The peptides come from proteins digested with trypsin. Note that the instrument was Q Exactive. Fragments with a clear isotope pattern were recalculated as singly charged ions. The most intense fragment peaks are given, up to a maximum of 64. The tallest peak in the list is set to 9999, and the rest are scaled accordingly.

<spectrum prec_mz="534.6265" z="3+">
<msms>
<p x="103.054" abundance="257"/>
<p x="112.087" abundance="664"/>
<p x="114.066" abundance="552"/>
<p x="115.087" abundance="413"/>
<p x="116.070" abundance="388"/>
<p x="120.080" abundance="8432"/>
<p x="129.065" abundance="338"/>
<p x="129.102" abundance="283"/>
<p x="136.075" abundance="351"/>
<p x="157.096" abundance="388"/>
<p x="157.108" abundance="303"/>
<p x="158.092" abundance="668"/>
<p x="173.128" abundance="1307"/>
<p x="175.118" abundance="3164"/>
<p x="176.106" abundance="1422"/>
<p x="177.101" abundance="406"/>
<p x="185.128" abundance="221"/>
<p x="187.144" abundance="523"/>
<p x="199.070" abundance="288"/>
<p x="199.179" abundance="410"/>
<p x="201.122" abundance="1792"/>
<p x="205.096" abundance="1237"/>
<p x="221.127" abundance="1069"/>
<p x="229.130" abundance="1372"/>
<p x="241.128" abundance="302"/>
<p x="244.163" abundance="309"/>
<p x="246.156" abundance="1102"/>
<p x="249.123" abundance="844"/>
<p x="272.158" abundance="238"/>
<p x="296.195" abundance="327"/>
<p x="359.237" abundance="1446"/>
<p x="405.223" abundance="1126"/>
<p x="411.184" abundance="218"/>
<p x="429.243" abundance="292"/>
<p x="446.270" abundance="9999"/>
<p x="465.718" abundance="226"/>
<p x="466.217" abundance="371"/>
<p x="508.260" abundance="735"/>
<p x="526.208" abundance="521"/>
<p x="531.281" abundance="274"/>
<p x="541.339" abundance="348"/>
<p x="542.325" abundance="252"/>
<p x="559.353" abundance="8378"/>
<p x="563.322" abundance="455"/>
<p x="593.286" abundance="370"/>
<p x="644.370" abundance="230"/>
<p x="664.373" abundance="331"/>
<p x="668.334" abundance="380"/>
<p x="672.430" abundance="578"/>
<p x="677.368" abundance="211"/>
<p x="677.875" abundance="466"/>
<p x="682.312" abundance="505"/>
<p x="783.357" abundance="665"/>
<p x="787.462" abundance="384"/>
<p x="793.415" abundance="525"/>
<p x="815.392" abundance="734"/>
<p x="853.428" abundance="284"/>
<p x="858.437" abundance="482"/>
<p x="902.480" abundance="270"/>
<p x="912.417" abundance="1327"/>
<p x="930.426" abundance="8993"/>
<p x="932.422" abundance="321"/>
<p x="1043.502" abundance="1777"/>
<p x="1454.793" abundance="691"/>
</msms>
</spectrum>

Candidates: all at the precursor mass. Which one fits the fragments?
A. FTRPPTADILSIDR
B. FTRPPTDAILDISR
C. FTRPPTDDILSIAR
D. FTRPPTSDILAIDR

It's C: FTRPPTDDILSIAR.

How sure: 0.99
Ions assigned:
175.12,y1
246.16,y2
359.24,y3
446.27,y4
559.35,y5
672.43,y6
787.46,y7
902.48,y8
677.37,y12++
1454.79,y13
249.12,b2
405.22,b3
815.39,b7
930.43,b8
465.72,b8++
1043.50,b9
157.11,y1-H2O
158.09,y1-NH3
229.13,y2-NH3
429.24,y4-NH3
541.34,y5-H2O
542.33,y5-NH3
912.42,b8-H2O
221.13,a2
173.13,LS-CO internal
185.13,IA internal
201.12,LS internal
272.16,SIA internal
411.18,PPTD internal
526.21,PPTDD internal
112.09,immonium R-NH3
120.08,immonium F